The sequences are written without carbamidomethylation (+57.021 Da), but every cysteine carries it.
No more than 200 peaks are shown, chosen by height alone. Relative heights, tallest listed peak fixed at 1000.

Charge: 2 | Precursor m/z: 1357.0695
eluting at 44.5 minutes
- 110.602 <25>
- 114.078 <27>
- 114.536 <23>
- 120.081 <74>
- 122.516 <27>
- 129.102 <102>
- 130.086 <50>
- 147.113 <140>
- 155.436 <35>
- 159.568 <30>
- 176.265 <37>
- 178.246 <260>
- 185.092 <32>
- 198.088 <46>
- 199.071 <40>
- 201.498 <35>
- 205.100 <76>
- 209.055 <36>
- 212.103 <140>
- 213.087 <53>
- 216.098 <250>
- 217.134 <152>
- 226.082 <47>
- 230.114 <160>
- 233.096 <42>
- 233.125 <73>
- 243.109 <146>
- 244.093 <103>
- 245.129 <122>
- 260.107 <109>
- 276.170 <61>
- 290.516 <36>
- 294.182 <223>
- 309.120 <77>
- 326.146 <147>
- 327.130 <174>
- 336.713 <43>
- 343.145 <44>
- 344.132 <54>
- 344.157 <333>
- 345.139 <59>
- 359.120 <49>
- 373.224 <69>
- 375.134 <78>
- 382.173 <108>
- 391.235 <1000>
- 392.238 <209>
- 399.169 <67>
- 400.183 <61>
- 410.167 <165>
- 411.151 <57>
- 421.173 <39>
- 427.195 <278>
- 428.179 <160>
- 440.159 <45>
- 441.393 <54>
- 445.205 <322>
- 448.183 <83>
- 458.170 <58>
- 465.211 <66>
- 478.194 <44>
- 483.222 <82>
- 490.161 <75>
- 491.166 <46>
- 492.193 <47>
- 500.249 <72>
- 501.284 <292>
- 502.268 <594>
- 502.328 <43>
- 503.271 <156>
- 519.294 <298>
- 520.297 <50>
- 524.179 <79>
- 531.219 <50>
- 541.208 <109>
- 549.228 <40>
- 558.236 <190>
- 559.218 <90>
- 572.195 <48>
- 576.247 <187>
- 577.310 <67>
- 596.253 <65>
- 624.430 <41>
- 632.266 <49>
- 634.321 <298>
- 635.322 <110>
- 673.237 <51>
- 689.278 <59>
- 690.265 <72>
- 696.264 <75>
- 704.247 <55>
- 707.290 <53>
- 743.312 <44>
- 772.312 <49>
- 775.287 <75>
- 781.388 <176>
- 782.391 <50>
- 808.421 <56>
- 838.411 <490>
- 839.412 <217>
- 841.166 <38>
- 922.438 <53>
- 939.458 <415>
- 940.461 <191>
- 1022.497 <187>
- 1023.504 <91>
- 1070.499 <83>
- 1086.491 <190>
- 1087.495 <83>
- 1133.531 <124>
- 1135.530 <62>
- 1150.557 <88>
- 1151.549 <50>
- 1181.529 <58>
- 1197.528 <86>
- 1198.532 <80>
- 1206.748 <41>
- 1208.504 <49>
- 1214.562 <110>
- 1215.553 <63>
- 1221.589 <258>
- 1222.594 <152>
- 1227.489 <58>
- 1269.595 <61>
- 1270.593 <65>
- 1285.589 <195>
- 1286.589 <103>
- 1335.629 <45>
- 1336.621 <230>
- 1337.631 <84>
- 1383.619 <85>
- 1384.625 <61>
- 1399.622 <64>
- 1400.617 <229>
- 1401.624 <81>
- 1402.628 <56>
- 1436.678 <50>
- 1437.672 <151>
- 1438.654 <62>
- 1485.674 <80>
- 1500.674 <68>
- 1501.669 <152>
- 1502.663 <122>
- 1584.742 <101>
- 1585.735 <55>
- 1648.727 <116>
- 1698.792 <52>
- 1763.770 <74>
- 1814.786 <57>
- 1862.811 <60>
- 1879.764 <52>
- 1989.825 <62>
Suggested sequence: TNQTMMQDDFTN(deam)AQM(ox)TGFDQPFK, confident, 98%
Calculated mass: 2712.1142 Da
Error: +3.8 ppm
Cleavages seen: 20 of 22
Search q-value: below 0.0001
Peaks accounted for: y3 (391.235) | y4-NH3 (502.268) | y7 (838.411) | y8 (939.458) | b3 (344.157) | b4 (445.205) | y4 (519.294) | y5 (634.321) | y4-H2O (501.284) | b4-H2O (427.195) | y11-CH4SO (1221.589) | b2 (216.098) | y12-CH4SO (1336.621) | y12 (1400.617) | y2 (294.182) | y7 M+1 (839.412) | y3 M+1 (392.238) | y11 (1285.589) | y8 M+1 (940.461) | y9 (1086.491) | b5-H2O (558.236) | b5 (576.247) | y9-CH4SO (1022.497) | y6 (781.388) | b3-NH3 (327.130) | int(QT) (230.114) | b4-NH3 (428.179) | y4-NH3 M+1 (503.271) | y13 (1501.669) | y11-CH4SO M+1 (1222.594) | int(PF-CO) (217.134) | y13-CH4SO (1437.672) | b3-H2O (326.146) | int(NQ) (243.109) | y1 (147.113) | int(QT-H2O) (212.103) | int(PF) (245.129) | y13 M+1 (1502.663) | y14 (1648.727) | y5 M+1 (635.322) | y10 (1214.562) | int(MQ) (260.107) | y11 M+1 (1286.589) | int(QD) (244.093) | y1-H2O (129.102) | y14-CH4SO (1584.742) | y9-CH4SO M+1 (1023.504) | b5-NH3 (559.218) | y10-CH4SO (1150.557) | y10-NH3 (1197.528) | y12-CH4SO M+1 (1337.631) | int(AQM(ox)T) (448.183) | y9 M+1 (1087.495) | y12 M+1 (1401.624) | y10-NH3 M+1 (1198.532) | int(MQD) (375.134) | int(TM-CO) (205.100) | int(MQDD) (490.161) | imm. F (120.081) | y15 (1763.770) | b6-NH3 (690.265) | y3-H2O (373.224) | y17-NH3 (1989.825) | y2-H2O (276.170) | b6-H2O (689.278) | y16-CH4SO (1814.786) | y12 M+2 (1402.628) | y14-CH4SO M+1 (1585.735) | y8-NH3 (922.438) | b6 (707.290) | y6 M+1 (782.391) | y1-NH3 (130.086) | y4 M+1 (520.297) | int(QDD) (359.120) | int(QTMM) (492.193) | int(MQDD) M+1 (491.166) | b2-H2O (198.088) | int(TM) (233.096) | b2-NH3 (199.071) | int(TGFD) (421.173)

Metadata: The material is from Prevotella intermedia ATCC 25611 = DSM 20706. Sample details: strain: ATCC 25611. Cleaved with trypsin. Acquisition was done on Orbitrap Fusion Lumos.